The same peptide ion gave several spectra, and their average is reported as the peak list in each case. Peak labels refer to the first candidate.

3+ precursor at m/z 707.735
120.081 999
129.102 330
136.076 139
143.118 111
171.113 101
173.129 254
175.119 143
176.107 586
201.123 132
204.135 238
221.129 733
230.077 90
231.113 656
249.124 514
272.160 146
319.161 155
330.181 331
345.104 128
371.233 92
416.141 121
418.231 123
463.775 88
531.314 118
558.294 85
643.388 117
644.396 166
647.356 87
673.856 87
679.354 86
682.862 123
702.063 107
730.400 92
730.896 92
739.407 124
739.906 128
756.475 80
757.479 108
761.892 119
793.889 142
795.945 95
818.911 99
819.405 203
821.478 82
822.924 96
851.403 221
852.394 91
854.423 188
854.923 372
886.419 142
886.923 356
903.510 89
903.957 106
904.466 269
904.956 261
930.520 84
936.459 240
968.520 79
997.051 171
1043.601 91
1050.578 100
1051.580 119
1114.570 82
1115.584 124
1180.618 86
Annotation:
129.102,y1-H2O
136.076,immonium Y
204.135,y2
319.161,y3
418.231,y4
463.775,b9++
531.314,y5
644.396,y6
673.856,b13-H2O++
682.862,b13++
702.063,precursor-NH3+++
730.400,b14-H2O++
730.896,b14-NH3++
739.407,b14++
739.906,b14++ M+1
757.479,y7
795.945,b15++
997.051,y19++
Ranked matches:
#1 KGVSIRGLDSSYTLILVDGK | 0.90
Bonds covered: 8 of 19
From protein: Colicin I receptor (cirA, P17315)
Organism: Escherichia coli

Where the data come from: Taxonomy: Escherichia coli. Dissociation method: HCD.